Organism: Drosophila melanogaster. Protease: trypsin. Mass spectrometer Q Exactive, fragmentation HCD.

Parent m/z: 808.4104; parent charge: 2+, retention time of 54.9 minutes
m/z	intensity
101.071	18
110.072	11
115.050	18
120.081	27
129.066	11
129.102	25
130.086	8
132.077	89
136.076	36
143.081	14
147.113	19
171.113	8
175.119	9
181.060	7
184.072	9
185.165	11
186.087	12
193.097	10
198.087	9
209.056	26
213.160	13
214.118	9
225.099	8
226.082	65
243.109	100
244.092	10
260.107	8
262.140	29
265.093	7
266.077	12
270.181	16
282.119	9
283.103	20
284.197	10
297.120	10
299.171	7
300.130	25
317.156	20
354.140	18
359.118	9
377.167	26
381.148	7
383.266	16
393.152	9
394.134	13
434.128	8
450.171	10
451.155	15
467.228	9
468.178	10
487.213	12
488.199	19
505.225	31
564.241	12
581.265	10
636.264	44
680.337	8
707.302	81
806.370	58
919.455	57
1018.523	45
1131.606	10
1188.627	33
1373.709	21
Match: NQGQGLVIVAMQDDK
Conf.: almost certain
Elemental formula: C67H114N20O24S; Calculated mass: 1614.8036 Da; Precursor mass error: +1.7 ppm; Backbone bonds with an ion: 13 of 14; Source protein: Eukaryotic translation initiation factor 3 subunit K (eIF3k, Q9W2D9); Position in protein: 185-199; Species: Drosophila melanogaster; Stretches of unproven order: N1-Q2
Interpreted peaks: immonium Q at 101.071 | y1-H2O at 129.102 | y1-NH3 at 130.086 | y1 at 147.113 | internal-GL at 171.113 | internal-LV-CO at 185.165 | internal-QG at 186.087 | internal-LV at 213.160 | b2-H2O at 225.099 | b2-NH3 at 226.082 | b2 at 243.109 | internal-QD at 244.092 | internal-MQ at 260.107 | y2 at 262.140 | internal-GLV at 270.181 | b3-H2O at 282.119 | b3-NH3 at 283.103 | internal-IVA at 284.197 | internal-QGL at 299.171 | b3 at 300.130 | internal-QDD at 359.118 | y3 at 377.167 | internal-GLVI at 383.266 | y4-H2O at 487.213 | y4-NH3 at 488.199 | y4 at 505.225 | b6-NH3 at 581.265 | y5 at 636.264 | b7-NH3 at 680.337 | y6 at 707.302 | y7 at 806.370 | y8 at 919.455 | y9 at 1018.523 | y10 at 1131.606 | y11 at 1188.627 | y13 at 1373.709